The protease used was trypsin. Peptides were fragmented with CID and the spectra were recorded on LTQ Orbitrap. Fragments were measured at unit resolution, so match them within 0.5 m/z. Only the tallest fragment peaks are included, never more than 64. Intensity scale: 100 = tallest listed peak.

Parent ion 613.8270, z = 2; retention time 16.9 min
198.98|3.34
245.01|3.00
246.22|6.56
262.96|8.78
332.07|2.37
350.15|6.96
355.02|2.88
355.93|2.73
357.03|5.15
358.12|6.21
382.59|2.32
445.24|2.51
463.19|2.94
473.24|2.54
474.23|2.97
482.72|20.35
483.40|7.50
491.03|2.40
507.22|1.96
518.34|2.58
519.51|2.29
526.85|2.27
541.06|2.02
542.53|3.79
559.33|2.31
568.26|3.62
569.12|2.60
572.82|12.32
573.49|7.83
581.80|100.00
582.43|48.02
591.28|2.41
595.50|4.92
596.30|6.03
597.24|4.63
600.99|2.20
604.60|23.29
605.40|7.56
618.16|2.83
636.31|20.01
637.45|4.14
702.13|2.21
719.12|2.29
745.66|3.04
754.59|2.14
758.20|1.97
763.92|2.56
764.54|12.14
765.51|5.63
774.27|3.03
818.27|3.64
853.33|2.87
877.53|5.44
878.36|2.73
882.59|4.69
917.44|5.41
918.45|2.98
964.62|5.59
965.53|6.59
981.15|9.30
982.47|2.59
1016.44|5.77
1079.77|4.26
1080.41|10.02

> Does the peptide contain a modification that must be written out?
Yes, as follows: oxidation on M1.

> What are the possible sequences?
M(+15.99)DSIKYQVVK - 99%

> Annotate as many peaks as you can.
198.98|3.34 [?]
245.01|3.00 [b2-H2O]
246.22|6.56 [y2]
262.96|8.78 [b2]
332.07|2.37 [b3-H2O]
350.15|6.96 [b3]
355.02|2.88 [?]
355.93|2.73 [?]
357.03|5.15 [?]
358.12|6.21 [?]
382.59|2.32 [?]
445.24|2.51 [b4-H2O]
463.19|2.94 [b4]
473.24|2.54 [y4]
474.23|2.97 [?]
482.72|20.35 [y8^2+]
483.40|7.50 [?]
491.03|2.40 [?]
507.22|1.96 [?]
518.34|2.58 [?]
519.51|2.29 [?]
526.85|2.27 [?]
541.06|2.02 [?]
542.53|3.79 [?]
559.33|2.31 [?]
568.26|3.62 [?]
569.12|2.60 [?]
572.82|12.32 [?]
573.49|7.83 [?]
581.80|100.00 [?]
582.43|48.02 [?]
591.28|2.41 [b5]
595.50|4.92 [?]
596.30|6.03 [?]
597.24|4.63 [?]
600.99|2.20 [?]
604.60|23.29 [p-H2O^2+]
605.40|7.56 [?]
618.16|2.83 [?]
636.31|20.01 [y5]
637.45|4.14 [y5 iso1]
702.13|2.21 [?]
719.12|2.29 [?]
745.66|3.04 [?]
754.59|2.14 [?]
758.20|1.97 [?]
763.92|2.56 [?]
764.54|12.14 [y6]
765.51|5.63 [y6 iso1]
774.27|3.03 [?]
818.27|3.64 [?]
853.33|2.87 [?]
877.53|5.44 [y7]
878.36|2.73 [y7 iso1]
882.59|4.69 [?]
917.44|5.41 [?]
918.45|2.98 [?]
964.62|5.59 [?]
965.53|6.59 [?]
981.15|9.30 [b8]
982.47|2.59 [?]
1016.44|5.77 [?]
1079.77|4.26 [?]
1080.41|10.02 [b9]

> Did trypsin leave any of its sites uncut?
The peptide has 1, after K5.

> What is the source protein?
Oligopeptide ABC transporter, substrate binding protein (oppA, F9UN51), residues 240 to 249.

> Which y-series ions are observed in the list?
y2, y4, y5, y6, y7 and y8.